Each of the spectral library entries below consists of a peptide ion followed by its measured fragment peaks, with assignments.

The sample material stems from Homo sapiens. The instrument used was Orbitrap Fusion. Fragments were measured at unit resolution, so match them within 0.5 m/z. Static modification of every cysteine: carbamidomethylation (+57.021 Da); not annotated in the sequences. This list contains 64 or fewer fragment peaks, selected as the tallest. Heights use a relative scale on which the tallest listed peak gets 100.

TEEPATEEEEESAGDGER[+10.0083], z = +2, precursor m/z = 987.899
169.10 24
175.11 9
185.06 24 y1+
203.05 38 a2+
209.02 9
231.10 71 b2+
231.99 10
252.03 18
259.03 11
270.09 25
353.31 10
360.11 18 b3+
363.08 15
371.17 68 y3+
381.12 20
399.17 17
472.25 9
492.12 13
510.09 9 b5-H2O+
528.23 19 b5+
543.20 22 y5+
614.26 20 y6+
629.33 12 b6+
639.13 8
657.23 8
701.32 39 y7+
702.25 13 y7+ isotope
719.94 9
740.29 9 b7-H2O+
786.32 12
790.43 9
799.51 54
808.60 100 y15++
830.32 39 y8+
831.32 12 y8+ isotope
860.49 14
874.87 8
884.45 10
887.38 10 b8+
936.68 9
959.35 40 y9+
960.34 17 y9+ isotope
970.39 13
979.77 8
1055.24 11
1070.33 12 y10-H2O+
1072.95 16
1088.40 64 y10+
1089.38 29 y10+ isotope
1199.40 17 y11-H2O+
1200.46 11
1217.43 65 y11+
1218.40 39 y11+ isotope
1328.48 9 y12-H2O+
1329.50 11 y12-NH3+
1346.45 52 y12+
1347.48 35 y12+ isotope
1429.44 8 y13-H2O+
1447.50 66 y13+
1448.50 45 y13+ isotope
1518.53 22 y14+
1519.47 21 y14+ isotope
1615.56 65 y15+
1616.54 48 y15+ isotope
Conf.: 99%

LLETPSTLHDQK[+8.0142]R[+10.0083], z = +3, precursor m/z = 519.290
136.11 77
137.12 32
140.07 10
141.11 18
155.14 14
167.05 11 y1-H2O+
169.07 33
173.07 10
185.13 44 y1+
186.11 39
199.14 80 a2+
200.19 14
201.07 11
203.04 11
213.07 10
214.11 13
215.15 10
227.12 24 b2+
243.09 13
265.12 35
268.12 17
281.09 13
286.12 10
293.12 15
299.08 17
313.26 13
321.32 10 b6++ or y2+
327.28 10
331.19 42
351.17 17 y5++
449.32 29 y3+
458.16 17 y7++ or b12+++
501.79 31 y8++
506.32 11
507.24 10
510.31 13
541.40 15 y9-H2O++
547.28 14 y4-NH3+
550.45 100 y9++
551.42 13
564.28 31 y4+
578.84 10
599.30 10
600.90 23 y10++
603.29 15
647.42 12
654.32 9
656.51 12
701.34 52 y5+
702.38 13 y5+ isotope
712.35 16
740.33 37
747.40 41
814.44 21 y6+
825.44 25
871.44 12
876.38 13
915.49 17 y7+
916.45 12 y7+ isotope
942.43 11
1002.51 31 y8+
1003.48 9 y8+ isotope
1099.54 40 y9+
1100.50 18 y9+ isotope
Conf.: 99%

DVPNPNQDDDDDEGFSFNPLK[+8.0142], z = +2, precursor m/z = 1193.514
167.07 18
183.08 9
184.09 16
187.09 10 a2+
195.07 9
211.22 8
212.07 82
213.08 11
215.11 6 b2+
229.15 7
268.18 7 y2+
309.08 8
340.15 15
365.25 62 y3+
366.21 9 y3+ isotope
406.18 6
423.22 6
455.17 15
456.16 7
462.21 14 y4-NH3+
479.31 21 y4+
551.27 7
570.24 10
626.38 10 y5+
667.33 6
668.31 7
713.41 26 y6+
714.34 10 y6+ isotope
860.47 10 y7+
915.25 9
916.31 6
917.50 27 y8+
918.42 12 y8+ isotope
963.77 7
971.65 6
972.52 20
973.41 6
981.12 100 y17++
981.87 32
1028.47 6 y9-H2O+
1029.51 11 y9-NH3+
1030.34 6 y9-NH3+ isotope
1038.54 6
1046.53 23 y9+
1047.50 14 y9+ isotope
1078.04 11
1086.67 27 y19++
1087.44 15
1161.50 19 y10+
1162.49 14 y10+ isotope
1276.55 15 y11+
1277.46 12 y11+ isotope
1391.46 14 y12+
1392.49 12 y12+ isotope
1506.56 13 y13+
1507.57 9 y13+ isotope
1597.48 7
1621.57 18 y14+
1622.52 18 y14+ isotope
1623.58 9
1732.64 7
1733.64 9
1960.59 8
1961.65 13
Conf.: 99%

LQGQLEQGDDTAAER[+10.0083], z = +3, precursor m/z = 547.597
137.13 98
145.07 17
159.04 31
169.05 27
173.07 20
185.12 100 y1+
186.08 42
187.09 44
225.11 26 b2-NH3+
226.14 26
230.13 18
240.13 24
242.12 60 b2+
243.11 32
244.12 36
296.13 26 y2-H2O+
297.10 49
299.14 32 b3+
314.14 70 y2+
315.15 17
316.16 25
353.10 20
365.16 27
367.13 21 y3-H2O+
382.31 18
385.15 64 y3+
388.44 17
397.45 31
410.13 25 b4-NH3+
411.12 17
427.23 40 b4+
428.25 18
433.19 17
434.20 24
453.72 27
454.83 26
456.21 72 y4+
457.18 18 y4+ isotope
477.76 32
512.36 21
519.36 72
523.23 21 b5-NH3+
538.27 23
539.08 43
540.30 26
541.27 22
542.28 44
543.25 25
556.23 21
557.29 89 y5+
558.29 23 y5+ isotope
654.33 17 y6-H2O+
657.30 80
658.31 79
659.33 18
672.28 57 y6+
787.32 27 y7+
793.29 53
794.33 57
844.32 90 y8+
845.25 37 y8+ isotope
907.42 20
955.32 31
972.34 20 y9+
Conf.: 99%